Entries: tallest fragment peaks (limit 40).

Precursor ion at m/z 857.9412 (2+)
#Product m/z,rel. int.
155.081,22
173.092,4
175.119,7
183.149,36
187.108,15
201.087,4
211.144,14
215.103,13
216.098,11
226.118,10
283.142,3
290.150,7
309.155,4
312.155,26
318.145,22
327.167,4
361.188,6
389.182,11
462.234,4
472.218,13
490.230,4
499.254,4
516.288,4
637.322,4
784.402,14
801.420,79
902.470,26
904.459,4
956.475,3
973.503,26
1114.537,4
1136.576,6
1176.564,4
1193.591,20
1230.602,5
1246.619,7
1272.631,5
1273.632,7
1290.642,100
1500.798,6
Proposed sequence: DVPIPGYATPSTNNLR (prob. 0.99)
Mods: none
Elemental formula: C75H119N21O25
Mass error: -0.4 ppm
Matched intensity: 84%
From protein: Alpha-1,4 glucan phosphorylase (MMYC01_204642, A0A175W322)
Termini: one end was not made by the enzyme
Fragment matches: y12 (1290.64), y7 (801.42), internal PI-CO (183.15), b3 (312.16), y9 (973.50), y8 (902.47), internal PGY (318.15), internal PG (155.08), y11 (1193.59), a2 (187.11), internal PI (211.14), y7-NH3 (784.40), b2 (215.10), internal PGYA (389.18), internal TN (216.10), y1 (175.12), y12-H2O 13C (1273.63), y10 (1136.58), y12-H2O (1272.63), internal PGYAT (490.23), y4 (516.29), y11-NH3 (1176.56), internal AT (173.09), y9-NH3 (956.48)

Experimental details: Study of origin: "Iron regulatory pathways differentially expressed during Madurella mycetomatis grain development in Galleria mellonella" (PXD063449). Source organism: Madurella mycetomatis. The protease here was trypsin. For these measurements the instrument was Q Exactive and fragmentation was done by HCD.